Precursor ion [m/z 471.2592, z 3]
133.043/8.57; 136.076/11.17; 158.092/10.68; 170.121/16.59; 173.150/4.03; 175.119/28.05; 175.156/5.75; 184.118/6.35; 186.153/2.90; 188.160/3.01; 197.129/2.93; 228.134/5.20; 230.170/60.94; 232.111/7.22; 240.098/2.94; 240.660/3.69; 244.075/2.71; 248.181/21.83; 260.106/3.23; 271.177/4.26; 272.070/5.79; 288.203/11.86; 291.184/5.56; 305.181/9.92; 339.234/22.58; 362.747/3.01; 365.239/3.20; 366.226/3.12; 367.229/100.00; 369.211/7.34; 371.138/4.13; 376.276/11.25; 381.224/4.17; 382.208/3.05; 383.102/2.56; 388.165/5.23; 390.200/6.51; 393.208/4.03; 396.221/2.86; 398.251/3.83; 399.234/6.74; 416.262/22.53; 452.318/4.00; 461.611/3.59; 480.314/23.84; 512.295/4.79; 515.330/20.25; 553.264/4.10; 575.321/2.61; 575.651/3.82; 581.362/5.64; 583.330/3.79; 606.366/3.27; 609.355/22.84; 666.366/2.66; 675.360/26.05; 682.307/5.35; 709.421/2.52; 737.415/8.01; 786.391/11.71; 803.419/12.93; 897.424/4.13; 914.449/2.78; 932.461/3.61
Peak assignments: 175.119: y1 +R; 288.203: y2 +L; 416.262: y3 +Q; 515.330: y4 +V; 675.360: y5 +C[Carbamidomethyl]; 803.419: y6 +Q; 932.461: y7 +E; 367.229: b1 +[TMT6plex]-H; 184.118: b1(2+); 480.314: b2 +L; 240.660: b2(2+); 609.355: b3 +E; 305.181: b3(2+); 737.415: b4 +Q; 369.211: b4(2+); 158.092: y1-NH3; 271.177: y2-NH3; 398.251: y3-H2O; 399.234: y3-NH3; 786.391: y6-NH3; 914.449: y7-H2O; 339.234: a1; 452.318: a2; 581.362: a3; 709.421: a4; 228.134: internal-VQ; 232.111: internal-C[Carbamidomethyl]V-CO; 260.106: internal-C[Carbamidomethyl]V; 388.165: internal-QC[Carbamidomethyl]V; 133.043: immonium C(cam); 230.170: cleaved tag
Peptide call: [TMT6plex]-HLEQC[Carbamidomethyl]VQLR, very strong, 99%
Mods: a TMT 6/10/11-plex tag on the N-terminus and carbamidomethylation on C5
Matched intensity: 73%
Protein match: Triple functional domain protein (TRIO, O75962)
Residues: 902-910

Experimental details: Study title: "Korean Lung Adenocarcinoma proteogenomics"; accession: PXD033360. Biological source: Homo sapiens. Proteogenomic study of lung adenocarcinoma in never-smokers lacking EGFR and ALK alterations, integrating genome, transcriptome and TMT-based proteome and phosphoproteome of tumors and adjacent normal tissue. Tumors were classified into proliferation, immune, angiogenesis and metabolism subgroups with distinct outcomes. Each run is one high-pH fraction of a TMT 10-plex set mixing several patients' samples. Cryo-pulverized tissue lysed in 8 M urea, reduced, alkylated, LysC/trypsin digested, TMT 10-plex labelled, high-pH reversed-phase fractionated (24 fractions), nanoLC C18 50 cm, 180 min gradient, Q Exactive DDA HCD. Conditions of this sample: material: lung tissue; clinical group: never-smoker lung adenocarcinoma without EGFR or ALK alteration; extract: tryptic peptides, high-pH reversed-phase fraction, global proteome; fraction: 10. Digestion protease: trypsin. The measurements used Q Exactive as the mass spectrometer and HCD for fragmentation.